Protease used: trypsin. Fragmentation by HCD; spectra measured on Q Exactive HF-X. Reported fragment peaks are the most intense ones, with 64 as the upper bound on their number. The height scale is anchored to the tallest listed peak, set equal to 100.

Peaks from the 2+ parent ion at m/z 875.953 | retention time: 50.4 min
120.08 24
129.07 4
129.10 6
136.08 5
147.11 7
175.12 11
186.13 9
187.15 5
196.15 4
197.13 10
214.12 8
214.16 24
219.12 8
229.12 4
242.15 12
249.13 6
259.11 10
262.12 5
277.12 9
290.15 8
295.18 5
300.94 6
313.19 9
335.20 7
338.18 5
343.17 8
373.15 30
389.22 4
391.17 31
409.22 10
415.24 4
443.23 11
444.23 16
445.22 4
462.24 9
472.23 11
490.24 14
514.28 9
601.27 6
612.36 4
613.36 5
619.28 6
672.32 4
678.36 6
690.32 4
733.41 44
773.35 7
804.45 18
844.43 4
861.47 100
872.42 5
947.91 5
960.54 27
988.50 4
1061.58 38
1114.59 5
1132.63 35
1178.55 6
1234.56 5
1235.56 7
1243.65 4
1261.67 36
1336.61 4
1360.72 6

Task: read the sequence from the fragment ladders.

The precursor appears at m/z 875.953 with charge 2+; its neutral mass is 1749.891 Da.

y series, C-terminal residue first, counted from water plus a proton (19.018):
y1 175.12: +156.10 = R
y2 338.18: +163.06 = Y
y3 409.22: +71.04 = A
y(n) 733.41: +324.19 = unidentified residues
y(n) 804.45: +71.04 = A
y(n) 861.47: +57.02 = G
y(n) 960.54: +99.07 = V
y(n) 1061.58: +101.04 = T
y(n) 1132.63: +71.05 = A
y(n) 1261.67: +129.04 = E
The gap from the last y ion to the whole peptide (MH+) is 489.23, which corresponds to unidentified residues

Series: b; read from: N-terminus; start: a proton (1.007):
b2 277.12: +276.11 = a gap that may be E + F (this step gives no order)
b3 391.17: +114.05 = N
b4 490.24: +99.07 = V
b5 619.28: +129.04 = E
b6 690.32: +71.04 = A

Putting the steps together: {276.11}NVEATVGA{324.19}AYR. This is not a full sequence.

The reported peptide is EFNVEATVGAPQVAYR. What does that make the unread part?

The gap of 276.11 is EF, calculated 276.111.
The gap of 324.19 is PQV, calculated 324.180.
The whole peptide comes to 1749.869 Da, against 1749.891 measured.

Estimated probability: 99%
What each peak is: 120.08 [immonium F], 129.07 [internal GA], 136.08 [immonium Y], 175.12 [y1], 186.13 [internal NV-CO], 214.12 [internal NV], 229.12 [internal VE], 249.13 [a2], 259.11 [b2-H2O], 262.12 [internal FN], 277.12 [b2], 338.18 [y2], 343.17 [internal NVE], 373.15 [b3-H2O], 391.17 [b3], 409.22 [y3], 462.24 [a4], 472.23 [b4-H2O], 490.24 [b4], 601.27 [b5-H2O], 619.28 [b5], 690.32 [b6], 733.41 [y6], 773.35 [b7-H2O], 804.45 [y7], 861.47 [y8], 872.42 [b8-H2O], 960.54 [y9], 1061.58 [y10], 1132.63 [y11], 1243.65 [y12-H2O], 1261.67 [y12]